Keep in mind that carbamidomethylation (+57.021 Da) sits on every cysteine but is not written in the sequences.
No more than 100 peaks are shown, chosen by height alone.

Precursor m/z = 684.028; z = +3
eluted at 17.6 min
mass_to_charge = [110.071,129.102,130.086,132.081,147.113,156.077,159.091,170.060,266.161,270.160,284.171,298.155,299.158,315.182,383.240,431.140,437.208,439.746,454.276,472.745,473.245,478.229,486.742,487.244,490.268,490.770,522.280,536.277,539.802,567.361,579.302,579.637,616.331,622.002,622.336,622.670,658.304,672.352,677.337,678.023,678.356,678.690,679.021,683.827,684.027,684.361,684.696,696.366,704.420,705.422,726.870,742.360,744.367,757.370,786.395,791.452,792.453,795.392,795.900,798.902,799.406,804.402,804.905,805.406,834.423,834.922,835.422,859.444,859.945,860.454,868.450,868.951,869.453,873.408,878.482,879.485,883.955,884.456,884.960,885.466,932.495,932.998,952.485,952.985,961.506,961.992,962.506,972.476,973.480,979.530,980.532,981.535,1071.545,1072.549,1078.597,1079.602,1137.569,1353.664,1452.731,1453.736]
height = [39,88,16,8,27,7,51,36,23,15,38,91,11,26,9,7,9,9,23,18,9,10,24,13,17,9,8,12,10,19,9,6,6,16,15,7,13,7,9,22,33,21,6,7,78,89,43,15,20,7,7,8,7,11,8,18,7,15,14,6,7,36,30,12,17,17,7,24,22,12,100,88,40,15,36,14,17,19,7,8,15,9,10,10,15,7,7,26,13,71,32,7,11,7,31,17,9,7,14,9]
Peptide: WKKGEDEVVTSSHLAVHK
Confidence: very high, 99%
Elemental formula: C91H144N26O28 | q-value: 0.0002 | Protein: Titin (TTN, Q8WZ42) | Position in protein: 19859-19876 | Order not shown by the fragments: G4-D6
Ions assigned: 110.07 -> imm(H), 129.10 -> y1-H2O, 130.09 -> y1-NH3, 147.11 -> y1, 159.09 -> imm(W), 266.16 -> y2-H2O, 284.17 -> y2, 298.16 -> b2-NH3, 299.16 -> b2-NH3 isotope, 315.18 -> b2, 383.24 -> y3, 431.14 -> internal GEDE, 437.21 -> b7 2+, 439.75 -> y8 2+, 454.28 -> y4, 478.23 -> b8-NH3 2+, 486.74 -> b8 2+, 487.24 -> b8 2+ isotope, 490.27 -> y9 2+, 490.77 -> y9 2+ isotope, 536.28 -> b9 2+, 539.80 -> y10 2+, 567.36 -> y5, 579.30 -> y16 3+, 579.64 -> y16 3+ isotope, 622.00 -> y17 3+, 622.34 -> y17 3+ isotope, 622.67 -> y17 3+ 2nd isotope, 678.02 -> precursor-H2O 3+, 678.36 -> precursor-NH3 3+, 678.69 -> precursor-NH3 3+ isotope, 679.02 -> precursor-NH3 3+ 2nd isotope, 684.03 -> precursor 3+, 684.36 -> precursor 3+ isotope, 684.70 -> precursor 3+ 2nd isotope, 704.42 -> y6, 705.42 -> y6 isotope, 742.36 -> b13 2+, 744.37 -> b6, 791.45 -> y7, 792.45 -> y7 isotope, 795.39 -> y15-H2O 2+, 795.90 -> y15-H2O 2+ isotope, 798.90 -> b14 2+, 799.41 -> b14 2+ isotope, 804.40 -> y15 2+, 804.91 -> y15 2+ isotope, 805.41 -> y15 2+ 2nd isotope, 834.42 -> b15 2+, 834.92 -> b15 2+ isotope, 835.42 -> b15 2+ 2nd isotope, 859.44 -> y16-H2O 2+, 859.95 -> y16-H2O 2+ isotope, 860.45 -> y16-H2O 2+ 2nd isotope, 868.45 -> y16 2+, 868.95 -> y16 2+ isotope, 869.45 -> y16 2+ 2nd isotope, 873.41 -> b7, 878.48 -> y8, 879.49 -> y8 isotope, 883.96 -> b16 2+, 884.46 -> b16 2+ isotope, 884.96 -> b16 2+ 2nd isotope, 885.47 -> b16 2+ 3rd isotope, 932.50 -> y17 2+, 933.00 -> y17 2+ isotope, 952.49 -> b17 2+, 952.99 -> b17 2+ isotope, 972.48 -> b8, 973.48 -> b8 isotope, 979.53 -> y9, 980.53 -> y9 isotope, 981.54 -> y9 2nd isotope, 1071.55 -> b9, 1072.55 -> b9 isotope, 1078.60 -> y10, 1079.60 -> y10 isotope

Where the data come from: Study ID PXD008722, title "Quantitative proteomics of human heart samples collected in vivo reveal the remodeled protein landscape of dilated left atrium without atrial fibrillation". The origin of the sample is Homo sapiens. Sample details: material: right atrium biopsy; clinical group: mitral valve regurgitation; fraction: 8. Protease: trypsin. Mass spectrometer: Q Exactive. Fragmentation method: HCD.